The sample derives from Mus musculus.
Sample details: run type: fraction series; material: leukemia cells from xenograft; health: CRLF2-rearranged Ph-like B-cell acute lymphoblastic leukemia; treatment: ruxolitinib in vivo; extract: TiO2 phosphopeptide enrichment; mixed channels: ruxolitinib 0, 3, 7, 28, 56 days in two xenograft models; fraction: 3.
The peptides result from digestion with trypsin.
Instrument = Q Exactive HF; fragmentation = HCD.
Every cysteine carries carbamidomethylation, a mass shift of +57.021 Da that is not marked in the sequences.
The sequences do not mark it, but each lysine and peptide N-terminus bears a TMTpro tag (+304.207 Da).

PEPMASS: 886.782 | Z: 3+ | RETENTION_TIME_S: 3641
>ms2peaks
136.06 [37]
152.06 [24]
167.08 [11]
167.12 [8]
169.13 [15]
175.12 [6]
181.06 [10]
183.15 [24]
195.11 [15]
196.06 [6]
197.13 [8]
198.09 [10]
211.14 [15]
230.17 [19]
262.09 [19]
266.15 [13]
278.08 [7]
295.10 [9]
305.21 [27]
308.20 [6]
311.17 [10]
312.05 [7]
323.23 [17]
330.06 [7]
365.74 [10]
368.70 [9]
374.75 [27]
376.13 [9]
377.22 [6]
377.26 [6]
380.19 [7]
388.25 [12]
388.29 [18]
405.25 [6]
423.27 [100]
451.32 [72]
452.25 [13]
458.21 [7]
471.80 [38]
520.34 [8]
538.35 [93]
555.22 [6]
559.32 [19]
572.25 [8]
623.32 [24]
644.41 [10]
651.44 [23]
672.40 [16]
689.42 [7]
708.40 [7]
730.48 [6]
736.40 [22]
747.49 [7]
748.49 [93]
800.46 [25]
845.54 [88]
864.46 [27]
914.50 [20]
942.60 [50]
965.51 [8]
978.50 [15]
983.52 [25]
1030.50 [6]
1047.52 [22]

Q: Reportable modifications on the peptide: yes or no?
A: Yes; oxidation on M1, phosphorylation on S7 and oxidation on M11.

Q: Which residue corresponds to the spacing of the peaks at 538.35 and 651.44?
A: The gap is 113.09, which matches leucine or isoleucine (L/I), residue mass 113.08.

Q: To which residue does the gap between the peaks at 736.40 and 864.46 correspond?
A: That is a gap of 128.06, so it matches glutamine (Q) (residue mass 128.06).

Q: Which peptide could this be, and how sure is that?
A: M[Oxidation]GNLQNS[Phospho]PVNM[Oxidation]NPPPLSK
Conf.: 0.99

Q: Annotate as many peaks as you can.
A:
451.32 y1
538.35 y2
651.44 y3
748.49 y4
374.75 y4(2+)
845.54 y5
423.27 y5(2+)
942.60 y6
471.80 y6(2+)
452.25 b1
623.32 b3
736.40 b4
864.46 b5
978.50 b6
520.34 y2-18
730.48 y4-18
365.74 y4-18(2+)
559.32 b3-64
672.40 b4-64
800.46 b5-64
914.50 b6-64
1047.52 b7-98
708.40 a4
167.12 int PP-28
169.13 int PV-28
183.15 int PL-28
195.11 int PP
197.13 int PV
211.14 int PL
262.09 int NM[Oxidation]
308.20 int PPL
311.17 int PVN
376.13 int NM[Oxidation]N
405.25 int PPPL
458.21 int PVNM[Oxidation]
572.25 int PVNM[Oxidation]N
305.21 intact tag

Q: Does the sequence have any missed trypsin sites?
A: Missed cleavages: none.

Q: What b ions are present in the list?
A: b1, b3, b4, b5 and b6.

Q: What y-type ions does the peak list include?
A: y1, y2, y3, y4, y5 and y6.

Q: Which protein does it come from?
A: Nuclear receptor coactivator 2 (Ncoa2, Q61026), residues 559 to 576.